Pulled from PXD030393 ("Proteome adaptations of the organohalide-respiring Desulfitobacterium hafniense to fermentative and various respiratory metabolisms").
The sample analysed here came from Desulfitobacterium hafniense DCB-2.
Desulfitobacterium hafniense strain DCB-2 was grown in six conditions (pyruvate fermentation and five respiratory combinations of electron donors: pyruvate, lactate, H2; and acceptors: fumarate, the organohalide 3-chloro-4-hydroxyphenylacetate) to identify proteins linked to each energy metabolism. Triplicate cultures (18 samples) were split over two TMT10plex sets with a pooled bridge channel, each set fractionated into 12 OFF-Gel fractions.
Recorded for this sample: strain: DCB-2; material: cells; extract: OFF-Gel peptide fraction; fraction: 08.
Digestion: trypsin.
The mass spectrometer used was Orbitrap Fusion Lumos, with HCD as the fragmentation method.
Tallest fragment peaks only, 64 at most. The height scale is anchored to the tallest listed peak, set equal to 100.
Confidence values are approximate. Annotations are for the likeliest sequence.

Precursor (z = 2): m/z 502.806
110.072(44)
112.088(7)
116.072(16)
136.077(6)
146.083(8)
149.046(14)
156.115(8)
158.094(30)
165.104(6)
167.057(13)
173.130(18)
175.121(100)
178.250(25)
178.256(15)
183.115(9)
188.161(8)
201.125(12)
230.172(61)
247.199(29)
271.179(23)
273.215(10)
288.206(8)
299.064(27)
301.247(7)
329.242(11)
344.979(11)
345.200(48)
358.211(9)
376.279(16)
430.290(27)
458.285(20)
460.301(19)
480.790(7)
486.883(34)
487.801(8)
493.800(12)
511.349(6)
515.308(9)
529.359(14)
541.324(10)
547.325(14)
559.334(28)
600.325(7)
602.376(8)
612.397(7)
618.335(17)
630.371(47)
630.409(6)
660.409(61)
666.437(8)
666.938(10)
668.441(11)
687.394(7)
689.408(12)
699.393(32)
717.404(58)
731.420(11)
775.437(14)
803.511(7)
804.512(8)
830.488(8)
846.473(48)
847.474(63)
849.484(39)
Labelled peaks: 112.088: imm R-NH3, 158.094: y_1-NH3, 173.130: internal SL-CO, 175.121: y_1, 183.115: internal SL-H2O, 201.125: internal SL, 230.172: whole tag, 271.179: y_2-NH3, 288.206: y_2, 345.200: b_1, 358.211: y_3-NH3, 430.290: a_2, 458.285: b_2, 493.800: p-H2O++, 541.324: b_3-H2O, 547.325: y_5, 559.334: b_3, 602.376: a_4, 630.371: b_4, 660.409: y_6, 689.408: a_5, 699.393: b_5-H2O, 717.404: b_5, 830.488: b_6
Peptide matches:
- [TMT6plex]-DITASLR (0.98)
Mods: a TMT 6/10/11-plex tag on the N-terminus; Explained intensity: 51%; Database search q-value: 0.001; Species: Desulfitobacterium hafniense; Residues whose order the peaks leave open: none